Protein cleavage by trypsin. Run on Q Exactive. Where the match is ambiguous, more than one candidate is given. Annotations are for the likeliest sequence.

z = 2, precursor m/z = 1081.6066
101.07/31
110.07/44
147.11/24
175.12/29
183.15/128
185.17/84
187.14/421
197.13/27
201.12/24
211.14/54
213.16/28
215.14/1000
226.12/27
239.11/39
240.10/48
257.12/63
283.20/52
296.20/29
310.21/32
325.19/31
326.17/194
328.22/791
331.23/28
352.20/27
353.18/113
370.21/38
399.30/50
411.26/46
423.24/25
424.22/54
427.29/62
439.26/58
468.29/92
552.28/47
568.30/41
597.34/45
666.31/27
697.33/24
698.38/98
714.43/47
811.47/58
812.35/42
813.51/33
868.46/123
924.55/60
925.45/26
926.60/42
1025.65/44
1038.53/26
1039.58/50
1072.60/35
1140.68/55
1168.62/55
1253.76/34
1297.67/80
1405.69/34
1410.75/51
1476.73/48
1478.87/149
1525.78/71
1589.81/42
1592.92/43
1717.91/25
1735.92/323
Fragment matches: 147.11 is y1, 331.23 is y3, 468.29 is y4, 597.34 is y5, 698.38 is y6, 811.47 is y7, 924.55 is y8, 1039.58 is y9, 1168.62 is y10, 1297.67 is y11, 1410.75 is y12, 1525.78 is y13, 1735.92 is y15, 868.46 is y15 2+, 215.14 is b2, 328.22 is b3, 427.29 is b4, 1717.91 is y15-H2O, 197.13 is b2-H2O, 310.21 is b3-H2O, 187.14 is a2, 399.30 is a4, 1072.60 is precursor-H2O 2+, 183.15 is internal PI-CO, 185.17 is internal LV-CO, 211.14 is internal PI, 213.16 is internal LV, 326.17 is internal PID, 439.26 is internal PIDI, 568.30 is internal PIDIE, 110.07 is Imm-H
Peptide: TILVPIDIEEDLLTEHALK
Confidence: 0.99
Alternatives: n/a
Modifications: none; Molecular formula: C98H164N22O32; Calculated mass: 2161.1882 Da; Error: +4.8 ppm; Matched intensity: 75%; Observed mass: 2161.199 Da; Residues whose order the peaks leave open: T1-I2, P5-I6, A17-L18